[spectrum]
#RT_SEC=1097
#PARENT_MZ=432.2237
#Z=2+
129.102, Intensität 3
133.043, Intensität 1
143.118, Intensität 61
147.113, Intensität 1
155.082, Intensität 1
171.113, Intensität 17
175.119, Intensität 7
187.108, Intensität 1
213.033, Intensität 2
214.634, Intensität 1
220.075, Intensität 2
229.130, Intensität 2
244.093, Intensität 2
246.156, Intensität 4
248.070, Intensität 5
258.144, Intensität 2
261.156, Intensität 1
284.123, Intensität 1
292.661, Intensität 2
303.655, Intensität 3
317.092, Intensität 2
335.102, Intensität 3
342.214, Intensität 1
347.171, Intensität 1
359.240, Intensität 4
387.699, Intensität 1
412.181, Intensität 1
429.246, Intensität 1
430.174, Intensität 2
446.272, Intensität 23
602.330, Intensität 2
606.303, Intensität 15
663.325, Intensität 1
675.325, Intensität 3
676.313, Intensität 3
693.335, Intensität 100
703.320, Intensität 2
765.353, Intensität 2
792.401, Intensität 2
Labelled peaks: [(133.043, "immonium C(cam)"), (143.118, "a2"), (171.113, "b2"), (175.119, "y1"), (187.108, "VS internal"), (214.634, "y4-H2O^2+"), (220.075, "SC[Carbamidomethyl]-CO internal"), (229.130, "y2-NH3"), (246.156, "y2"), (248.070, "SC[Carbamidomethyl] internal"), (258.144, "b3"), (303.655, "y5^2+"), (317.092, "SC[Carbamidomethyl]S-H2O internal"), (335.102, "SC[Carbamidomethyl]S internal"), (342.214, "y3-NH3"), (347.171, "y6^2+"), (359.240, "y3"), (387.699, "y7-H2O^2+"), (429.246, "y4-NH3"), (446.272, "y4"), (606.303, "y5"), (675.325, "y6-H2O"), (676.313, "y6-NH3"), (693.335, "y6"), (792.401, "y7")]
Assignment: AVSC[Carbamidomethyl]SLAR
Est. probability: 0.99
Mods: carbamidomethylation on C4
Chemical formula: C34H62N12O12S
Monoisotopic mass: 862.4331 Da
Mass error: -0.3 ppm
Bond coverage: 7 of 7
Residues the ladder does not order: none

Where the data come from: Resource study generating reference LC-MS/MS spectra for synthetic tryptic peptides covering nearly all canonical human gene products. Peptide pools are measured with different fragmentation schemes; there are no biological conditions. Sample conditions: run type: standard. The method of fragmentation was HCD. No biological sample was used; the peptides were synthesised.